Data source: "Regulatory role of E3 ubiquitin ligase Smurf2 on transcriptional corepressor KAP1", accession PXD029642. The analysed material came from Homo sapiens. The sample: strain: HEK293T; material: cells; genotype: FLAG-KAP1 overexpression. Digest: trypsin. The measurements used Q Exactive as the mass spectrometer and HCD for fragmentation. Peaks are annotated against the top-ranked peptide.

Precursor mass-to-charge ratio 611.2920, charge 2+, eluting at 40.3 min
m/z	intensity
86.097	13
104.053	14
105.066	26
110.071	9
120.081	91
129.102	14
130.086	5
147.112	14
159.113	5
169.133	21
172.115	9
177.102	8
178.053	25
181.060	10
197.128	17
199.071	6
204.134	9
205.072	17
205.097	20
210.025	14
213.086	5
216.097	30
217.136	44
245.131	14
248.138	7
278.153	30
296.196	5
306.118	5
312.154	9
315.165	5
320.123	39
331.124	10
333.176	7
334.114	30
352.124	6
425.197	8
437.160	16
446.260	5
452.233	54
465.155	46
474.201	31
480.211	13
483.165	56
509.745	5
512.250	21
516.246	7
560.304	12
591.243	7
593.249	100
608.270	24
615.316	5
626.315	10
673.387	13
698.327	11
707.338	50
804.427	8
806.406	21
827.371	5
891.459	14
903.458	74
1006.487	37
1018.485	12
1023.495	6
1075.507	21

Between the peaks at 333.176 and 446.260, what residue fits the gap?
The residue matching the gap of 113.084 is leucine or isoleucine (L/I), residue mass 113.084.

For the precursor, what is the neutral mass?
1220.569 Da; that is (m/z − 1.00728) times 2.

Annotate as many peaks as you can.
immonium L/I 86.10; immonium M 104.05; y1-H2O 129.10; y1-NH3 130.09; y1 147.11; b2-NH3 199.07; y2 204.13; b2 216.10; y3-H2O 315.17; b3 331.12; y3 333.18; y4 446.26; y5 560.30; y6 673.39; y7 804.43; y8 891.46; y9 1006.49

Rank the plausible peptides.
  SQDSMINIEGK: 99%

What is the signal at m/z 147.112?
The peak at m/z 147.112 belongs to y1, i.e. the last residue (K), charge 1+.

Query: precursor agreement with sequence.
Against the calculated m/z of 611.2926, the error is -1.0 ppm.

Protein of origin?
Zinc finger protein 235 (ZNF235, Q14590), residues 119 to 129.

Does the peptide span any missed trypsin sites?
None.